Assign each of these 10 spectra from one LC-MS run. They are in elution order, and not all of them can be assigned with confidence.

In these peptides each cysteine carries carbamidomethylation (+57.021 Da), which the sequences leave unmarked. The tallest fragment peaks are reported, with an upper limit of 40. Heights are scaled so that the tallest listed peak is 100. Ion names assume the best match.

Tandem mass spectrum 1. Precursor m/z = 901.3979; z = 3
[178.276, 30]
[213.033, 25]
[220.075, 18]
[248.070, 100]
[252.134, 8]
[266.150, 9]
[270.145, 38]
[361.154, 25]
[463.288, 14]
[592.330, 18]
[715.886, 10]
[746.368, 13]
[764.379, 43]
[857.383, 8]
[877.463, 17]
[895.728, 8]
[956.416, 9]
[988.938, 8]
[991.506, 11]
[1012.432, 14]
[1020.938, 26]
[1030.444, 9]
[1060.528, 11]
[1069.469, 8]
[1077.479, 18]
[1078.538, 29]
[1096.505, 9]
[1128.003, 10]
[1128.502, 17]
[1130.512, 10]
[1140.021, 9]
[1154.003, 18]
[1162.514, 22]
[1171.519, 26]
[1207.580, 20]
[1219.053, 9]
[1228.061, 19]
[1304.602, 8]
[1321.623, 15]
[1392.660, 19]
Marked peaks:
ion	m/z
b2	248.070
y7	764.379
y10	1078.538
y19++	1020.938
y22++	1171.519
b3	361.154
y22-H2O++	1162.514
y11	1207.580
y13	1392.660
y23++	1228.061
a2	220.075
y20++	1077.479
y5	592.330
y8	877.463
y21++ isotope	1128.502
y12	1321.623
y4	463.288
y19-NH3++	1012.432
y7-H2O	746.368
y9	991.506
y10-H2O	1060.528
y21++	1128.003
y23-H2O++	1219.053
y18++	956.416
y12-NH3	1304.602
y19-CH4SO++	988.938
precursor-NH3+++	895.728
y16++	857.383
Best match: SCLSTIES[Dehydrated]ESSM[Oxidation]ANESNIGDESTKK - 40% or SCLSTIESE[Dehydrated]SSM[Oxidation]ANESNIGDESTKK - 40% or anything else - 20%
Same sequence; the site is what is uncertain.

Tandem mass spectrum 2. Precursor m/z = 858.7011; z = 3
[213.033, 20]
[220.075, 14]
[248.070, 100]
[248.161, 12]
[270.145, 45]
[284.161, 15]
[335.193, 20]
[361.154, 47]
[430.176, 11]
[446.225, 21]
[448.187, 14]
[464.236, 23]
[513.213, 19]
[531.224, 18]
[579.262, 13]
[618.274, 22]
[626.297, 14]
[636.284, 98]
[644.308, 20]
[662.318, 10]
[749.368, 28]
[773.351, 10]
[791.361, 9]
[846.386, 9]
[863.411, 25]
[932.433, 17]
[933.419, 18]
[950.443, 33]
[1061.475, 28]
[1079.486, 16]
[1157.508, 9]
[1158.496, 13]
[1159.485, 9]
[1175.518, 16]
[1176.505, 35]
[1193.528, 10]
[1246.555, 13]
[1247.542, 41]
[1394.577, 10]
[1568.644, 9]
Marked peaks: no ion series assigned
Best match: unassigned

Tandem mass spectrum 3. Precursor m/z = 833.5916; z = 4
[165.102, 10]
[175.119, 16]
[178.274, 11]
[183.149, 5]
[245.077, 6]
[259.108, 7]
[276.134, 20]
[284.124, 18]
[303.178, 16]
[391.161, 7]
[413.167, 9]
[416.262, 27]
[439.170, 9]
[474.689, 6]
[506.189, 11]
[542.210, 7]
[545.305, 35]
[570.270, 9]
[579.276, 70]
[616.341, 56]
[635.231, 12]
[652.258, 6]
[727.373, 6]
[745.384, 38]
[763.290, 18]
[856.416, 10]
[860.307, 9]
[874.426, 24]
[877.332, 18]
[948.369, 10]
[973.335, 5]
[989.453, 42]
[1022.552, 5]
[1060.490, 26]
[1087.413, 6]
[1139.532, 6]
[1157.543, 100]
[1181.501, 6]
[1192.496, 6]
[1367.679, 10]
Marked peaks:
ion	m/z
y10	1157.543
y10++	579.276
y5	616.341
y8	989.453
y6	745.384
y4	545.305
y3	416.262
y9	1060.490
y7	874.426
b2	276.134
b6	763.290
int(PAD)	284.124
b7	877.332
y1	175.119
y2	303.178
b5	635.231
b4	506.189
y7-H2O	856.416
b8	948.369
y12	1367.679
b7-NH3	860.307
int(PADE)	413.167
y10-H2O++	570.270
b3	391.161
int(PADEE)	542.210
b2-NH3	259.108
y10-H2O	1139.532
y21++	1192.496
int(DE)	245.077
y6-H2O	727.373
Best match: FQDDEQNAGEDDNDIM[Oxidation]SPLPADEEAELQR with an aluminium ion in place of three protons (+23.958 Da); the site is not settled - 90%

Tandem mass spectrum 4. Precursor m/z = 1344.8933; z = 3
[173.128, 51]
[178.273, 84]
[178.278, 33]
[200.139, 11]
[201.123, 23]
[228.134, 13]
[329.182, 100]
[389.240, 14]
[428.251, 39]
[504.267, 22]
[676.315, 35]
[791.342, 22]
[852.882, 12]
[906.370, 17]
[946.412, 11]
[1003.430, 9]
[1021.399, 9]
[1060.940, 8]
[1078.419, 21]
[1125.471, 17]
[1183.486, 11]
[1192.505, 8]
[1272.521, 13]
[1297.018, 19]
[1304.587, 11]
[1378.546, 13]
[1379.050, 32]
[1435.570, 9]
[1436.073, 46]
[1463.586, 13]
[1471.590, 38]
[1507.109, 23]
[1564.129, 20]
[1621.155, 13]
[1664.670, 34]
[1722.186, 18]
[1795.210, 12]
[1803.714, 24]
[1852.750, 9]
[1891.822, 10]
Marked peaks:
ion	m/z
b3	329.182
a2	173.128
y25++	1436.073
b4	428.251
y26++	1471.590
y6	676.315
y30++	1664.670
y24++ isotope	1379.050
b2	201.123
y27++	1507.109
y4	504.267
y7	791.342
y10	1078.419
y23++	1297.018
y8	906.370
y3	389.240
y24++	1378.546
y29++	1621.155
int(QV)	228.134
y15++	852.882
int(QV-CO)	200.139
y12	1304.587
y18++	1003.430
y9	1021.399
y33++	1852.750
y19++	1060.940
Best match: SIQVYNSNNAAN[Deamidated]YNDDQDDADERDLLGDDDGDDLEK - 65% or SIQVYNSNNAANYNDDQ[Deamidated]DDADERDLLGDDDGDDLEK - 25%
Same sequence; the site is what is uncertain.

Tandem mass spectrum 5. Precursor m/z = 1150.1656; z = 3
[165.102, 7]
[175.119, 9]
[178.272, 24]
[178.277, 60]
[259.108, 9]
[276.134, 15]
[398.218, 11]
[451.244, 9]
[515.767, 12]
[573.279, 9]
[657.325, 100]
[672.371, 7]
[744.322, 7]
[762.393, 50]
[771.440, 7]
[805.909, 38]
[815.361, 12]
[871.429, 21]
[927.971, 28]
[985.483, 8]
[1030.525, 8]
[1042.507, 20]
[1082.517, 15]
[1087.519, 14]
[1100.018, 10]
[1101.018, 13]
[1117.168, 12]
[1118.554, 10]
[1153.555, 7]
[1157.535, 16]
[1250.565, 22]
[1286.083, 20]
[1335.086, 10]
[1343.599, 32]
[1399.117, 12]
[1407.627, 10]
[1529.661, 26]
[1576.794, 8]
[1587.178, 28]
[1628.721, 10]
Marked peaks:
ion	m/z
y11++	657.325
y13++	762.393
y14++	805.909
y24++	1343.599
y28++	1587.178
y16++	927.971
y27++	1529.661
y22++	1250.565
y15++	871.429
y18++	1042.507
y23++	1286.083
y20++	1157.535
b2	276.134
y8++	515.767
y25-NH3++	1399.117
y24-NH3++	1335.086
y19++	1100.018
y25++	1407.627
y9++	573.279
b2-NH3	259.108
y1	175.119
y7++	451.244
y8	1030.525
y17++	985.483
Best match: FQDDEQN[Deamidated]AGEDDNDIMSPLPADEEAELQRR - 95%

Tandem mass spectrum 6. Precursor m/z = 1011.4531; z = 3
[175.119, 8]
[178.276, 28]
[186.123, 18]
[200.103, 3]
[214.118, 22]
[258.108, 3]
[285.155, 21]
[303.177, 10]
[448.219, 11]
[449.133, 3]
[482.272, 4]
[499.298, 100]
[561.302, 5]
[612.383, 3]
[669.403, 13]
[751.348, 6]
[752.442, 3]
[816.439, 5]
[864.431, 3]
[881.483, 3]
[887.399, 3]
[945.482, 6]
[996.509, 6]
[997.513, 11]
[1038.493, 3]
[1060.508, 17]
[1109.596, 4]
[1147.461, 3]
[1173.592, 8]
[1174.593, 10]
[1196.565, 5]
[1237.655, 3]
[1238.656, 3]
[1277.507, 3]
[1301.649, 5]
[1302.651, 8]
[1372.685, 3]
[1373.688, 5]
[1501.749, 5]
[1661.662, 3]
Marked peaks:
ion	m/z
y4	499.298
b2	214.118
b3	285.155
a2	186.123
y9	1060.508
y6	669.403
b4	448.219
y2	303.177
y10 isotope	1174.593
y10	1173.592
y11 isotope	1302.651
y1	175.119
y9-CH4SO	996.509
y8	945.482
y12 isotope	1373.688
y11	1301.649
b5	561.302
y7	816.439
y10-CH4SO	1109.596
y4-NH3	482.272
int(AQ)	200.103
y11-CH4SO isotope	1238.656
y12	1372.685
int(EQ)	258.108
y8-CH4SO	881.483
y7-CH4SO	752.442
int(DEM[Oxidation]G)	449.133
y5	612.383
y11-CH4SO	1237.655
Best match: NVAYIDDED[Dehydrated]EEQEGAAQLDEM[Oxidation]GLPVQR - 15% or NVAYID[Dehydrated]DEDEEQEGAAQLDEM[Oxidation]GLPVQR - 15% or NVAYIDD[Dehydrated]EDEEQEGAAQLDEM[Oxidation]GLPVQR - 15% or NVAYIDDEDEE[Dehydrated]QEGAAQLDEM[Oxidation]GLPVQR - 15% or anything else - 40%
Same sequence; the site is what is uncertain.

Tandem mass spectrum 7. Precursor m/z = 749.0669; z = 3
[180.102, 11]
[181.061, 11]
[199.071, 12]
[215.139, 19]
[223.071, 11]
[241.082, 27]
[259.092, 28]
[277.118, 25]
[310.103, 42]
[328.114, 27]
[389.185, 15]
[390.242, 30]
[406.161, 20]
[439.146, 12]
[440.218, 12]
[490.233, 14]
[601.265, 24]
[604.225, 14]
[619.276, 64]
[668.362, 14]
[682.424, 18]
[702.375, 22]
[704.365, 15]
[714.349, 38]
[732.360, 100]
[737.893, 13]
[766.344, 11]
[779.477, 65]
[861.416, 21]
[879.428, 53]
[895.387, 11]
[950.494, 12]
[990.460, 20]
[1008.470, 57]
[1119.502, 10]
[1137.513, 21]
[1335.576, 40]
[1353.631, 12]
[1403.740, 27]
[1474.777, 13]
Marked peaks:
ion	m/z
y7	779.477
y7++	390.242
y6	682.424
b12	1353.631
Best match: YN[Ammonia-loss]PNLPVTENIDLPPPLLSR - 15% or YNPN[Ammonia-loss]LPVTENIDLPPPLLSR - 15% or YNPNLPVTEN[Ammonia-loss]IDLPPPLLSR - 10% or anything else - 60%
Same sequence; the site is what is uncertain.

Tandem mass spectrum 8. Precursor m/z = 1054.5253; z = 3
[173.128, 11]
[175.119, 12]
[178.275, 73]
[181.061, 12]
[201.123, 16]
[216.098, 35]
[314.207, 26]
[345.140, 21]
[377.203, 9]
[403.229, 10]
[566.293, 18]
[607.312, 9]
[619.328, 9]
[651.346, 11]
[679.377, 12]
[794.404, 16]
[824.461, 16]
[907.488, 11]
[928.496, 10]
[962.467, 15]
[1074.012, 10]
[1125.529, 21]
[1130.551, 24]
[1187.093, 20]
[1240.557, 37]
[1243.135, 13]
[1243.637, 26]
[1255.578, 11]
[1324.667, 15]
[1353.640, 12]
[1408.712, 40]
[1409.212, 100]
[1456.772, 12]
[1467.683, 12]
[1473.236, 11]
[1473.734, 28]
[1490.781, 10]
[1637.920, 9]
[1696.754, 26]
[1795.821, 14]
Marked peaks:
ion	m/z
y23++ isotope	1409.212
y23++	1408.712
b2	216.098
y24++ isotope	1473.734
y20++ isotope	1243.637
y14-NH3	1696.754
b3	345.140
y21++	1324.667
y20++	1243.135
y10	1255.578
b11-NH3++	651.346
y24++	1473.236
y5	607.312
Best match: SQEPAYLIIFREN[Deamidated]TELNCFQVDLTMK picked at isotope +1 - 55% or anything else - 45%

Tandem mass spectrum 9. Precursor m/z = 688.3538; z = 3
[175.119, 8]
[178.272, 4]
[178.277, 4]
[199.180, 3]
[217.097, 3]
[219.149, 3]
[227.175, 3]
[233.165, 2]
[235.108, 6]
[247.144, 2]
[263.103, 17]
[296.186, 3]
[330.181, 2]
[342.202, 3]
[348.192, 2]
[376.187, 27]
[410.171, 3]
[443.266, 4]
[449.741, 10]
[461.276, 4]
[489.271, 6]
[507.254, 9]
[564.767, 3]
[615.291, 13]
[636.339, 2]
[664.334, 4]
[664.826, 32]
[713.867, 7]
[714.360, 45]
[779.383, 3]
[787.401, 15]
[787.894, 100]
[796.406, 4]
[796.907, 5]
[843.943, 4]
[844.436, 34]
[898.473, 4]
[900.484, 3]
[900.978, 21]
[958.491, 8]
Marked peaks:
ion	m/z
y13++	787.894
y12++	714.360
y14++	844.436
y11++	664.826
b3	376.187
y15++	900.978
b2	263.103
y10++	615.291
y7++	449.741
y8++	507.254
y16++	958.491
y1	175.119
a2	235.108
b4	489.271
y7	898.473
a4	461.276
y13-NH3++	779.383
int(LL-CO)	199.180
int(DLL)	342.202
int(FV-CO)	219.149
y9++	564.767
int(LL)	227.175
int(FV)	247.144
b5	636.339
a3	348.192
Best match: FDLLFVVTDDIN[Ammonia-loss]EIRDR - 70% or anything else - 30%

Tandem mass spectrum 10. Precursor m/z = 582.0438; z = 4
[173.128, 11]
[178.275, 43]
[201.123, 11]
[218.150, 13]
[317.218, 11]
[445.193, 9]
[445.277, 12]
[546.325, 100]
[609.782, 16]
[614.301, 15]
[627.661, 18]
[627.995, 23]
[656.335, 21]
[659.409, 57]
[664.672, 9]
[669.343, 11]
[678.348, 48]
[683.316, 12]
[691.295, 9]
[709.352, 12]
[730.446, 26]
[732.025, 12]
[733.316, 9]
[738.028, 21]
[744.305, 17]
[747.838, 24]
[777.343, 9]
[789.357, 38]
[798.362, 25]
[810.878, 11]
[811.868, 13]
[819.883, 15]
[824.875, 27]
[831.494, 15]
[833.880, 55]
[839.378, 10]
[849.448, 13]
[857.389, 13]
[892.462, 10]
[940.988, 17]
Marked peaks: no ion series assigned
Best match: unassigned

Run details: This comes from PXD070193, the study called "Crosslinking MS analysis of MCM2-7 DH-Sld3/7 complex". Sample origin: Saccharomyces cerevisiae. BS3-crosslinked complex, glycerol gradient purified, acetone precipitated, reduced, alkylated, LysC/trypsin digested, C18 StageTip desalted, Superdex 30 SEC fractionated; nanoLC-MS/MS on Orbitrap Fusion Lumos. Proteolysis: trypsin. MS used: Orbitrap Fusion Lumos.